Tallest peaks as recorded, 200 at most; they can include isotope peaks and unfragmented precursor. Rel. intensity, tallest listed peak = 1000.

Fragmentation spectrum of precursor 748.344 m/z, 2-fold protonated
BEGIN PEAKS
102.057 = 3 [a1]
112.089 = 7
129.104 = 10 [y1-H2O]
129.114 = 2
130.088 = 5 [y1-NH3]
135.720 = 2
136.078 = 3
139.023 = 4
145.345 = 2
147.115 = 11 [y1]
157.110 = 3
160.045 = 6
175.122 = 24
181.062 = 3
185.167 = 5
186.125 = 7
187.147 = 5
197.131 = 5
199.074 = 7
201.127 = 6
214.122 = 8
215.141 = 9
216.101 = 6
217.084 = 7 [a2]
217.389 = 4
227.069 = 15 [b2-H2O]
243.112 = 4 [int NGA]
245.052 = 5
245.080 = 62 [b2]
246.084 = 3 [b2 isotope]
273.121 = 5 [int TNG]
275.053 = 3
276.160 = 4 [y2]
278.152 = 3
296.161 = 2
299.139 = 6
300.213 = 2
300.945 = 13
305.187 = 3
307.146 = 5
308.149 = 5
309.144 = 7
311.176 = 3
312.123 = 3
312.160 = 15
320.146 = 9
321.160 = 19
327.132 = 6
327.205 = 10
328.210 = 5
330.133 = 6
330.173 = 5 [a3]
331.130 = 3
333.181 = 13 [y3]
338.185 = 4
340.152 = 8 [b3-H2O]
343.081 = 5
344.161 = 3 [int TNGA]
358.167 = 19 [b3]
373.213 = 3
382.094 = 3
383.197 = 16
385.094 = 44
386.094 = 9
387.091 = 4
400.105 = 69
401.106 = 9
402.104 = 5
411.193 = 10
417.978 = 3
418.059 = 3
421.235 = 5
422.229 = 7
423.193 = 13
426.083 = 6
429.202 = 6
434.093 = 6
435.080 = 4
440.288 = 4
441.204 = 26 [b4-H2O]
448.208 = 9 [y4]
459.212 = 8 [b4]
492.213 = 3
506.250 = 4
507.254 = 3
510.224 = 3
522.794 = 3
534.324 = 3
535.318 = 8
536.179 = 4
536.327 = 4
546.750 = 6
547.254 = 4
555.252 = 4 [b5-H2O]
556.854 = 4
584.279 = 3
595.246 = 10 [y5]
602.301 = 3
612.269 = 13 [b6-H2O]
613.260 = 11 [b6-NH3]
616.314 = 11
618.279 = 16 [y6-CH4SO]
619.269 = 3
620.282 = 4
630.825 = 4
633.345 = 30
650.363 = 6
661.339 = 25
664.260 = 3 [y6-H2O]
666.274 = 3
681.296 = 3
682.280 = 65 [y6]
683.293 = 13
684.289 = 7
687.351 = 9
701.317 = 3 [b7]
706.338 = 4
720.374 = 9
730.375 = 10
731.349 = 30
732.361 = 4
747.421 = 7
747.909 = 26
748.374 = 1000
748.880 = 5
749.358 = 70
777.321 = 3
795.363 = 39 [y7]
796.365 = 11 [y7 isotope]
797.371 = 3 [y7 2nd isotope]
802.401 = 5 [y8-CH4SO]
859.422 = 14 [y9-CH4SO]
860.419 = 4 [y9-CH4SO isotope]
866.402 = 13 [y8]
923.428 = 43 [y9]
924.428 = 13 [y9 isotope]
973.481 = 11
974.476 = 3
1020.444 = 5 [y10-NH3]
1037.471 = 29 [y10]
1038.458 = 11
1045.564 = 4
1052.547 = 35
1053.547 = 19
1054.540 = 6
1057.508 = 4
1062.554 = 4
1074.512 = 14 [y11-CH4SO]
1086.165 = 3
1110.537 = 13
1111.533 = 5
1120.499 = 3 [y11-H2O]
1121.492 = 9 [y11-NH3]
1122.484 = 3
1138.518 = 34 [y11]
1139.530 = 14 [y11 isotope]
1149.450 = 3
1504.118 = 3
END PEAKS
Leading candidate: EDITNGAISM(ox)N(deam)GEK
Reliability: 99%
Formula: C59H98N16O27S
Calculated monoisotopic mass: 1494.6508 Da
Cleavages seen: 12 of 13
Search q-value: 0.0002
Organism: Carnobacterium maltaromaticum
Precursor neutral mass: 1494.673 Da
Residues the ladder does not order: E1-D2

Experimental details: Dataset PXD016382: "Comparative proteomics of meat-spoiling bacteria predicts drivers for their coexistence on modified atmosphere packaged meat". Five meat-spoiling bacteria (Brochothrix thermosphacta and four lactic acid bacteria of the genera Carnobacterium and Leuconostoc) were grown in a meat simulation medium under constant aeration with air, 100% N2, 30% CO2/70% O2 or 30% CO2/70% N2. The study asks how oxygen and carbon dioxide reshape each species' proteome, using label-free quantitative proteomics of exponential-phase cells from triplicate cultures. The sample: material: bacterial cells; medium: meat simulation medium; time: exponential growth phase. Digestion of the proteins employed trypsin. Instrument used: Q Exactive HF-X. Fragmentation used: HCD.